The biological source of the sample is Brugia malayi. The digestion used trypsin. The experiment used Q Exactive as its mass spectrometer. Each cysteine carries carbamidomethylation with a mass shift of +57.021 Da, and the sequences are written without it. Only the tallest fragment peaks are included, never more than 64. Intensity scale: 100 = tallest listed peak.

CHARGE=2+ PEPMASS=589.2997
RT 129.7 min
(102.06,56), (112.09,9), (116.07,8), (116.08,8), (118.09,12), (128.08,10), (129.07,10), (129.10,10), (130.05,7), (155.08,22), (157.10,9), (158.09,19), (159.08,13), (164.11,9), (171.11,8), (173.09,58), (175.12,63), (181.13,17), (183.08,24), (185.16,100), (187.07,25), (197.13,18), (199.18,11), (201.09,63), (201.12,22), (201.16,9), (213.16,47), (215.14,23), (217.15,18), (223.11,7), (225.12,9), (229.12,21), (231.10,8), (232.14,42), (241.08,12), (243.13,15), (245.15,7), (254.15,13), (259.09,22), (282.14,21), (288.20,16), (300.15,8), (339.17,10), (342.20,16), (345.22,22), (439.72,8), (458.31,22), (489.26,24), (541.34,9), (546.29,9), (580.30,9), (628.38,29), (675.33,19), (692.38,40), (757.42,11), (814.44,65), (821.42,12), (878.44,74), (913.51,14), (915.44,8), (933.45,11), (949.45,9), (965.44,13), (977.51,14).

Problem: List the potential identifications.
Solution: EAVGESM[Oxidation]LLGR, probability 0.99

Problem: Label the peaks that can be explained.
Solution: 878.44: y8; 814.44: y8-CH4SO; 201.09: b2; 175.12: y1; 173.09: a2; 102.06: a1; 232.14: y2; 692.38: y6; 628.38: y6-CH4SO; 187.07: internal GE; 183.08: b2-H2O; 489.26: y9++; 345.22: y3; 458.31: y4; 282.14: b3-H2O; 158.09: y1-NH3; 977.51: y9; 913.51: y9-CH4SO; 159.08: internal GE-CO; 821.42: y7; 757.42: y7-CH4SO; 339.17: b4-H2O; 129.10: internal VG-CO; 157.10: internal VG; 541.34: y5-CH4SO; 112.09: imm(R-NH3); 580.30: precursor-H2O++; 439.72: y8++; 171.11: internal AV; 300.15: b3